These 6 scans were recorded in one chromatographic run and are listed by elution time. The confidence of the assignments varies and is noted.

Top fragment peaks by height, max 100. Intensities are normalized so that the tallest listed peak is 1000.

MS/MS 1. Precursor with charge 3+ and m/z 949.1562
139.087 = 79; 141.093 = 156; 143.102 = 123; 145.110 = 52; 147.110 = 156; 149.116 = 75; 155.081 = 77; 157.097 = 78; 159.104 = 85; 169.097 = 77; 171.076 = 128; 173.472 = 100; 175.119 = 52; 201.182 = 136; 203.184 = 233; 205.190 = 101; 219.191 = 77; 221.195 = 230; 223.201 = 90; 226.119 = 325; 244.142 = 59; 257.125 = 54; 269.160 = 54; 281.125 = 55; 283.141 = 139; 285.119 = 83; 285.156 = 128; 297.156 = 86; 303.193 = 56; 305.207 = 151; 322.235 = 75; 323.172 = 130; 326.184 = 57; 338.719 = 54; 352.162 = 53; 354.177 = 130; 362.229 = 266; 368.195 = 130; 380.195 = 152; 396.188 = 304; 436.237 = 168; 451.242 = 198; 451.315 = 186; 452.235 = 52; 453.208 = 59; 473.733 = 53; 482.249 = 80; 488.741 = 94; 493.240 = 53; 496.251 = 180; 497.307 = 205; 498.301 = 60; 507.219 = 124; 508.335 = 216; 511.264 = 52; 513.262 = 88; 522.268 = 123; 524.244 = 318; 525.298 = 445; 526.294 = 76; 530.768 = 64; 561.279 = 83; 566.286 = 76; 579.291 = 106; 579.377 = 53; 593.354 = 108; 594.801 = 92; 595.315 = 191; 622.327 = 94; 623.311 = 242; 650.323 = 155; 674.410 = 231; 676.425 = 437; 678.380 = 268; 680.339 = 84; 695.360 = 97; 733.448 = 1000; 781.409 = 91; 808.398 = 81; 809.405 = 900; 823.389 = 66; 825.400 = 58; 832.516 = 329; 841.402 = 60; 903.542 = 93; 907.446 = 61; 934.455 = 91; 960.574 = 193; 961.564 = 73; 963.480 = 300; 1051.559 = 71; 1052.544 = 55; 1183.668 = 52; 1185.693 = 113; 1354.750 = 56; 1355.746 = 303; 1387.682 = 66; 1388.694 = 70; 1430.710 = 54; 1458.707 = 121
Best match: [iTRAQ8plex]-GYP[Oxidation]GNP[Oxidation]GP[Oxidation]AGAAGAP[Oxidation]GPQGAVGPAGK[iTRAQ8plex]
Match confidence: moderate
Other contenders: none
Annotated peaks: 451.32 (y1), 508.34 (y2), 579.38 (y3), 676.43 (y4), 338.72 (y4++), 733.45 (y5), 832.52 (y6), 903.54 (y7), 960.57 (y8), 1185.69 (y10), 593.35 (y10++), 1355.75 (y12), 678.38 (y12++), 362.23 (b1), 525.30 (b2), 695.36 (b4), 809.41 (b5), 497.31 (a2), 781.41 (a5), 226.12 (int(GPA)), 257.13 (int(QGA)), 283.14 (int(GPQ)), 285.12 (int(P[Oxidation]GN)), 285.16 (int(GAVG)), 354.18 (int(PQGA)), 396.19 (int(P[Oxidation]GPQ)), 453.21 (int(P[Oxidation]GPQG)), 524.24 (int(P[Oxidation]GPQGA))

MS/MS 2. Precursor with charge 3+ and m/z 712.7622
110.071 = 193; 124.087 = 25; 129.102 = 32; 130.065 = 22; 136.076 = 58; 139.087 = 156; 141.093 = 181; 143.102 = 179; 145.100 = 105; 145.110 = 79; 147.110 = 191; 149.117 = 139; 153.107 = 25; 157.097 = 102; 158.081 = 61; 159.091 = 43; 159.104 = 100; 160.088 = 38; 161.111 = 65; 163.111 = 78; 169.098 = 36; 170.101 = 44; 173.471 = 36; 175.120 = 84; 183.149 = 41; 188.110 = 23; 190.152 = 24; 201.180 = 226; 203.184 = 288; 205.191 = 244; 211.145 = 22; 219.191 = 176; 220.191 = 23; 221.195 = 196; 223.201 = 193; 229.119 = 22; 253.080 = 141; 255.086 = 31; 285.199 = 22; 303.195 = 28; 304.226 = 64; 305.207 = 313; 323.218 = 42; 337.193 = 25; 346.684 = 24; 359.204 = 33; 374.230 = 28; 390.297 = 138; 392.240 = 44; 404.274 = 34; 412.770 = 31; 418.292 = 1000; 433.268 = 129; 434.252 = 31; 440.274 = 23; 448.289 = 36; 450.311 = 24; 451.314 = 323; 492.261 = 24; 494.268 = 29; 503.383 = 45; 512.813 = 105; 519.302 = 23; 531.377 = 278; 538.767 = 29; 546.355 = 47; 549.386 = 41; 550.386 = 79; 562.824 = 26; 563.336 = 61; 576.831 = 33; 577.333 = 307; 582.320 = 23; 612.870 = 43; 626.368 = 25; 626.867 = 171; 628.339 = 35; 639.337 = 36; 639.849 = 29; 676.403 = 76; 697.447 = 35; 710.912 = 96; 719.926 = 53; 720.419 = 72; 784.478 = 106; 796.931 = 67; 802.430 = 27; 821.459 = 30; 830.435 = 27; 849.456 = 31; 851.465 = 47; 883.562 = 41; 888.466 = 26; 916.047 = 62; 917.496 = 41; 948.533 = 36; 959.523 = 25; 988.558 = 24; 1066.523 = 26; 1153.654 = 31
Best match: [iTRAQ8plex]-SK[iTRAQ8plex]AEEVVSFVK[iTRAQ8plex] selected as M+1
Match confidence: very high
Other contenders: none
Molecular formula: C76[13C]21H163N22[15N]3O27
Annotated peaks: 451.31 (y1), 550.39 (y2), 697.45 (y3), 784.48 (y4), 883.56 (y5), 392.24 (b1), 412.77 (b2++), 448.29 (b3++), 512.81 (b4++), 1153.65 (b5), 577.33 (b5++), 626.87 (b6++), 676.40 (b7++), 719.93 (b8++), 433.27 (y5-H2O++), 710.91 (b8-H2O++), 305.21 (whole tag)

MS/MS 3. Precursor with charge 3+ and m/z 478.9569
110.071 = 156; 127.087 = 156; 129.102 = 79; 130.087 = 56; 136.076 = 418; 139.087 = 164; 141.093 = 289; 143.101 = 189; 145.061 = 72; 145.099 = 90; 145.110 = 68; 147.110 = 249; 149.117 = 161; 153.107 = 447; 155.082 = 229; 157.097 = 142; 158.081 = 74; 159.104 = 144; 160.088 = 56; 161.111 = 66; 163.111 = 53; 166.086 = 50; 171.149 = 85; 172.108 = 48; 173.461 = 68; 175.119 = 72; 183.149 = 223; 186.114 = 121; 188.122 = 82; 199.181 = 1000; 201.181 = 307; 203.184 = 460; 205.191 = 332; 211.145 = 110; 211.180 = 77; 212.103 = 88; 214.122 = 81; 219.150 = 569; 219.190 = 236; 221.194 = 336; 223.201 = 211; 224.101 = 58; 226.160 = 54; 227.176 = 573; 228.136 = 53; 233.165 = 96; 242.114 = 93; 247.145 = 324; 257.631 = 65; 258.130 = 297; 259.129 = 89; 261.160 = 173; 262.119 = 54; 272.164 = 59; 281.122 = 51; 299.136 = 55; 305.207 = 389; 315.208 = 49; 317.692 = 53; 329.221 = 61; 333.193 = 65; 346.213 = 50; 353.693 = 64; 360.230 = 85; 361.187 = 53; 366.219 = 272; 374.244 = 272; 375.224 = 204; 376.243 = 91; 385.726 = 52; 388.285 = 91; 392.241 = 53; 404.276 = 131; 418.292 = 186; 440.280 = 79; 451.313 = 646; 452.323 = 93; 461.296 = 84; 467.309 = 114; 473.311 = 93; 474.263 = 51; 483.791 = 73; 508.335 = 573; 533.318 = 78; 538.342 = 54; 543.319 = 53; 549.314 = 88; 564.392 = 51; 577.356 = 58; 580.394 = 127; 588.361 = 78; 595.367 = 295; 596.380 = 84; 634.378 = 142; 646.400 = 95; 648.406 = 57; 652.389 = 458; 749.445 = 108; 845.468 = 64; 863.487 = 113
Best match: IIFVVGGPGSGK[iTRAQ8plex]
Match confidence: very high
Other contenders: none
Molecular formula: C60[13C]7H111N16[15N]O17
Annotated peaks: 451.31 (y1), 226.16 (y1++), 508.34 (y2), 595.37 (y3), 652.39 (y4), 749.45 (y5), 375.22 (y5++), 863.49 (y7), 227.18 (b2), 374.24 (b3), 473.31 (b4), 577.36 (y3-H2O), 634.38 (y4-H2O), 317.69 (y4-H2O++), 366.22 (y5-H2O++), 845.47 (y7-H2O), 199.18 (a2), 212.10 (int(GGP)), 224.10 (int(PGS-H2O)), 242.11 (int(PGS)), 346.21 (int(FVV))

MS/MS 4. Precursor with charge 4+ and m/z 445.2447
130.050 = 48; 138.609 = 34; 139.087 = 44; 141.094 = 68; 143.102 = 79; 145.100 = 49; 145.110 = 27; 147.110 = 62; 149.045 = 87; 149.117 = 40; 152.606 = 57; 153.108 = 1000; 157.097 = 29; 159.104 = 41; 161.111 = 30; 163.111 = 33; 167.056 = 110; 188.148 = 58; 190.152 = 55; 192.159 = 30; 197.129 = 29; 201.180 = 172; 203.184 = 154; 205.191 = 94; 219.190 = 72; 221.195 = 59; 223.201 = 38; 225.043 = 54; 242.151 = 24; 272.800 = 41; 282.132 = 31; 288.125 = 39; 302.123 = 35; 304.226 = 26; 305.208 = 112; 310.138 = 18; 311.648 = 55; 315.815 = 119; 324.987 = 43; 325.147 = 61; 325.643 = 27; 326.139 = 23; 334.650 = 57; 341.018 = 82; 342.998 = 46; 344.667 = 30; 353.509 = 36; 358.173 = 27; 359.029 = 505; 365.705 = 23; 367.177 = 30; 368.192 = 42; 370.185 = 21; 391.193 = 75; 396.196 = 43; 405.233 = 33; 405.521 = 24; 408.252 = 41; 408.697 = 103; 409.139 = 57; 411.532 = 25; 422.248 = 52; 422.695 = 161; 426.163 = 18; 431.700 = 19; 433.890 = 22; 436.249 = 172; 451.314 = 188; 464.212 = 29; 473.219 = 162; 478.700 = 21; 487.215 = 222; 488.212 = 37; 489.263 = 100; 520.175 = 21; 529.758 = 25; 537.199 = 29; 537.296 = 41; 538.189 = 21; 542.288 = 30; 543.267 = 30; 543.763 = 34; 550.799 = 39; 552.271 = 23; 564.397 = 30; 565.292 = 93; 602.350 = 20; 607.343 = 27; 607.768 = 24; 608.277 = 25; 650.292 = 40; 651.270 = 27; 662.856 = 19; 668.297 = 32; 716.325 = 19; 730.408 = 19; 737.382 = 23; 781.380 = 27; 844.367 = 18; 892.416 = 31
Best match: not identified

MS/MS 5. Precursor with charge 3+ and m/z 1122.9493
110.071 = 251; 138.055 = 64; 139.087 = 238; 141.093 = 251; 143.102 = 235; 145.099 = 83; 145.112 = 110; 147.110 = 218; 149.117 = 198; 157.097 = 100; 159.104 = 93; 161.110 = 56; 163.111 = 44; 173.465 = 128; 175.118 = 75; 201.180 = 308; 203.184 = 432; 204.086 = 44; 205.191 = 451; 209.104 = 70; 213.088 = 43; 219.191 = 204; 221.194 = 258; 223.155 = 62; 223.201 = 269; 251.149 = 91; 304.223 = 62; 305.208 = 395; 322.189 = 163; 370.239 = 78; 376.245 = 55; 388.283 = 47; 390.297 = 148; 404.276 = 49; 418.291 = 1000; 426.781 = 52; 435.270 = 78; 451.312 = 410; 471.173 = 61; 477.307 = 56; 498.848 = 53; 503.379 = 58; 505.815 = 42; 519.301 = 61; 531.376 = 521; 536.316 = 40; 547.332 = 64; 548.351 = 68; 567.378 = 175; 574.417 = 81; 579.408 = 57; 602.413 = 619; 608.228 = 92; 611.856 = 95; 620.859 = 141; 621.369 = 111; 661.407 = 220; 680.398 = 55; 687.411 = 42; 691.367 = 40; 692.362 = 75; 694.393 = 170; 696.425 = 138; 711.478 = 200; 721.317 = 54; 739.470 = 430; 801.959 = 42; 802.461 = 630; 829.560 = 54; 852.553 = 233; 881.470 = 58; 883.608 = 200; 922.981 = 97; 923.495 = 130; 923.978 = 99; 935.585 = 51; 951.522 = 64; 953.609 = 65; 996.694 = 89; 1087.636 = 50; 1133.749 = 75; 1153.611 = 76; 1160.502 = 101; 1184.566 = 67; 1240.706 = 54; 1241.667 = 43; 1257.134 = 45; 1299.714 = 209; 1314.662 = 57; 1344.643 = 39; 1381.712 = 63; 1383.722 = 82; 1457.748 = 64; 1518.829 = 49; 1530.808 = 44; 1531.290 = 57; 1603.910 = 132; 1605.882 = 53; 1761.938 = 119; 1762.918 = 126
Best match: [iTRAQ8plex]-ILAHLTGTEFMQDPDEEHLK[iTRAQ8plex]K[iTRAQ8plex] selected as M+2
Match confidence: very high
Other contenders: none
Molecular formula: C129[13C]21H242N37[15N]3O44S
Annotated peaks: 451.31 (y1), 883.61 (y2), 996.69 (y3), 498.85 (y3++), 1133.75 (y4), 567.38 (y4++), 696.43 (y6++), 1603.91 (y8), 802.46 (y8++), 1257.13 (y16++), 418.29 (b1), 531.38 (b2), 602.41 (b3), 739.47 (b4), 370.24 (b4++), 852.55 (b5), 426.78 (b5++), 953.61 (b6), 477.31 (b6++), 505.82 (b7++), 1240.71 (b9), 620.86 (b9++), 694.39 (b10++), 1518.83 (b11), 1457.75 (b20++), 687.41 (y6-H2O++), 935.59 (b6-H2O), 547.33 (b8-H2O++), 611.86 (b9-H2O++), 390.30 (a1), 503.38 (a2), 574.42 (a3), 711.48 (a4), 209.10 (int(AH)), 223.16 (int(HL-CO)), 251.15 (int(HL)), 435.27 (int(LAHL)), 608.23 (int(PDEEH)), 110.07 (imm. H), 305.21 (whole tag)

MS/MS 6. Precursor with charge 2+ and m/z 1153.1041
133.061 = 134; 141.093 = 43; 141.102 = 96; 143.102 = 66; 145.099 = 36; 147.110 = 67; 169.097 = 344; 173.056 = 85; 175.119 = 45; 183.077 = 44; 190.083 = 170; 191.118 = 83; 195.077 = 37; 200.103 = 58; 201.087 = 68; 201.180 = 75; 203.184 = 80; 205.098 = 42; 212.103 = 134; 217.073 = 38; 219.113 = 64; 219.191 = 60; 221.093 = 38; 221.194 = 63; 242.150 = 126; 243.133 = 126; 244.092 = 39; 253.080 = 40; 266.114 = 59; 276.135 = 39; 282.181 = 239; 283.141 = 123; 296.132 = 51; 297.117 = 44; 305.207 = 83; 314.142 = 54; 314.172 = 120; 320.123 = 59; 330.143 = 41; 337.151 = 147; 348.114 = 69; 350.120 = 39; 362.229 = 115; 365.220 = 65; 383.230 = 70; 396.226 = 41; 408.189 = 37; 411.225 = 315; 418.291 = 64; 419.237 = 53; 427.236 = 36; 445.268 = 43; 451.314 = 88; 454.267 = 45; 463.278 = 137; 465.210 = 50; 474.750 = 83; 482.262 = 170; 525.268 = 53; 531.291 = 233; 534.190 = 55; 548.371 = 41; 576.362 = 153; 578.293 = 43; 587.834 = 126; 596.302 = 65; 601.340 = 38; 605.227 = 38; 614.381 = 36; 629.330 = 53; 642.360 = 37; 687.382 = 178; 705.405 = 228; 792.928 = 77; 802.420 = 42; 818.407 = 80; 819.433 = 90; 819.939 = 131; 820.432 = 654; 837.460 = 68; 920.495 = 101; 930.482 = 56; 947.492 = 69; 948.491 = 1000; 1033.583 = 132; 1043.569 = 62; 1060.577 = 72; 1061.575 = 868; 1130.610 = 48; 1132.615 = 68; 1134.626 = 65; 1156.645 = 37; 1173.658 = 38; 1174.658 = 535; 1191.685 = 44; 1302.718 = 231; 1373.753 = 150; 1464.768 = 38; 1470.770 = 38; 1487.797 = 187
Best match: [iTRAQ8plex]-GTLEDQIIQANPALEAFGN
Match confidence: very high
Other contenders: none
Molecular formula: C94[13C]7H161N26[15N]O34
Specificity: one end was not made by the enzyme
Annotated peaks: 133.06 (y1), 190.08 (y2), 337.15 (y3), 408.19 (y4), 818.41 (y8), 362.23 (b1), 463.28 (b2), 576.36 (b3), 705.41 (b4), 820.43 (b5), 948.49 (b6), 1061.58 (b7), 1174.66 (b8), 1302.72 (b9), 1373.75 (b10), 1487.80 (b11), 173.06 (y2-NH3), 320.12 (y3-NH3), 445.27 (b2-H2O), 802.42 (b5-H2O), 930.48 (b6-H2O), 1043.57 (b7-H2O), 1156.65 (b8-H2O), 1470.77 (b11-NH3), 548.37 (a3), 920.50 (a6), 1033.58 (a7), 141.10 (int(PA-CO)), 169.10 (int(PA)), 183.08 (int(EA-H2O)), 191.12 (int(AF-CO)), 200.10 (int(QA)), 201.09 (int(EA)), 205.10 (int(FG)), 212.10 (int(NP)), 219.11 (int(AF)), 242.15 (int(QI)), 243.13 (int(LE)), 244.09 (int(DQ)), 276.14 (int(AFG)), 282.18 (int(PAL)), 283.14 (int(ANP)), 314.14 (int(QAN)), 314.17 (int(ALE)), 396.23 (int(NPAL)), 411.23 (int(PALE)), 482.26 (int(PALEA)), 629.33 (int(PALEAF))

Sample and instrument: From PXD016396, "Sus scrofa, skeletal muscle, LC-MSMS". Taxonomy: Sus scrofa domesticus. Muscle lysed in SDS/urea buffer with PMSF, reduced with TCEP, alkylated with iodoacetamide, trypsin digested, iTRAQ 8-plex labelled, pooled and fractionated; nano-LC-MS/MS on an Orbitrap instrument. Recorded for this sample: run type: fraction series; strain: Duroc x Landrace x Large White crossbred; material: longissimus dorsi skeletal muscle; multiplexed diets: control (1.31% lysine), lysine deficiency (0.83% lysine), lysine rescue, pooled reference; fraction: 14. Digestion was done with trypsin. For these measurements the instrument was Orbitrap Fusion and fragmentation was done by HCD.